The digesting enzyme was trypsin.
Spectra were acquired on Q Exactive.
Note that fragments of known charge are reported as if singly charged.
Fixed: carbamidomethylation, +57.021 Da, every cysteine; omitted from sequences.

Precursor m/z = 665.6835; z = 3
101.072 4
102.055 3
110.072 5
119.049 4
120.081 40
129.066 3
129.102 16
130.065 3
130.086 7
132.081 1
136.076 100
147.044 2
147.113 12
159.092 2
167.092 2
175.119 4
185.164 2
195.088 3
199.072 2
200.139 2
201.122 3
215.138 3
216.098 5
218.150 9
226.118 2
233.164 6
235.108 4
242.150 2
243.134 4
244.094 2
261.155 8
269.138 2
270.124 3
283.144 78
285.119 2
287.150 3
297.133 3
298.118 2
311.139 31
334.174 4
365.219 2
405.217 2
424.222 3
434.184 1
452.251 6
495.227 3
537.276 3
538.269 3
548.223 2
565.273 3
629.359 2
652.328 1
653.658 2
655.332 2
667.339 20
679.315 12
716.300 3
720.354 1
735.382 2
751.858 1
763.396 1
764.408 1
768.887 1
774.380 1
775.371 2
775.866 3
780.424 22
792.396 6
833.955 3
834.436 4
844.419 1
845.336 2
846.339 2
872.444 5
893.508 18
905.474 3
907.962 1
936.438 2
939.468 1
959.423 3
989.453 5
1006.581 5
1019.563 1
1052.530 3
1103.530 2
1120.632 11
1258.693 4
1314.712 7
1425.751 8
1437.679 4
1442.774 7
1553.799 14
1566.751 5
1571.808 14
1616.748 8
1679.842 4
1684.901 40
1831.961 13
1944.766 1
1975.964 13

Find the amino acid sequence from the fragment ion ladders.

Converting the precursor at m/z 665.6835 (3+) to neutral mass gives 1994.029 Da.

y ions: C-terminus first, starting mass water plus a proton (19.018):
y1 147.113: +128.095 = K
y2 218.150: +71.037 = A
y3 365.219: +147.069 = F
y4 452.251: +87.032 = S
y6 667.339: +215.088 = a gap, perhaps N + T, or Q + S
y7 780.424: +113.085 = L/I
y8 893.508: +113.084 = L/I
y10 1120.632: +227.124 = a gap, perhaps A + R, or L/I + N, or Q + V
y12 1314.712: +194.080 = a gap, perhaps G + H
y13 1442.774: +128.062 = Q
y14 1571.808: +129.034 = E
y15 1684.901: +113.093 = L/I
y16 1831.961: +147.060 = F
Mass difference, last y ion to MH+: 163.07 = Y

b series read N-terminus first; origin at a proton (1.007):
b2 311.139: +310.132 = a gap, perhaps F + Y
b3 424.222: +113.083 = L/I
b? 989.453: +565.231 = a stretch of undetermined residues

Given the precursor mass, the b ion at 989.453 and the y ion at 1120.632 break bonds that are 114.04 apart: N
Given the precursor mass, the b ion at 989.453 and the y ion at 893.508 break bonds that are 113.08 apart: L/I

These steps get as far as YFLEQ<gap 194.080>NLLL<gap 215.088>SFAK, leaving the gaps open. Any L could be I.

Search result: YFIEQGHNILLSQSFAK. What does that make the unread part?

194.080 Da is GH, whose residues add up to 194.080.
215.088 Da is SQ, whose residues add up to 215.091.
Whole peptide: calculated 1994.026 Da, measured 1994.029.

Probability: 0.99
Annotated peaks:
m/z 101.072: immonium Q
m/z 102.055: immonium E
m/z 110.072: immonium H
m/z 120.081: immonium F
m/z 129.102: y_1-H2O+
m/z 130.086: y_1-NH3+
m/z 136.076: immonium Y
m/z 147.113: y_1+
m/z 167.092: int. GH-CO
m/z 195.088: int. GH
m/z 200.139: y_2-H2O+
m/z 201.122: y_2-NH3+
m/z 215.138: int. IE-CO
m/z 216.098: int. SQ
m/z 218.150: y_2+
m/z 235.108: int. SF
m/z 243.134: int. IE
m/z 283.144: a_2+
m/z 311.139: b_2+
m/z 334.174: y_6++
m/z 365.219: y_3+
m/z 424.222: b_3+
m/z 452.251: y_4+
m/z 495.227: b_8++
m/z 667.339: y_6+
m/z 763.396: y_7-NH3+
m/z 780.424: y_7+
m/z 833.955: y_15-H2O++
m/z 834.436: y_15-NH3++
m/z 893.508: y_8+
m/z 989.453: b_8+
m/z 1120.632: y_10+
m/z 1314.712: y_12+
m/z 1425.751: y_13-NH3+
m/z 1442.774: y_13+
m/z 1553.799: y_14-H2O+
m/z 1571.808: y_14+
m/z 1684.901: y_15+
m/z 1831.961: y_16+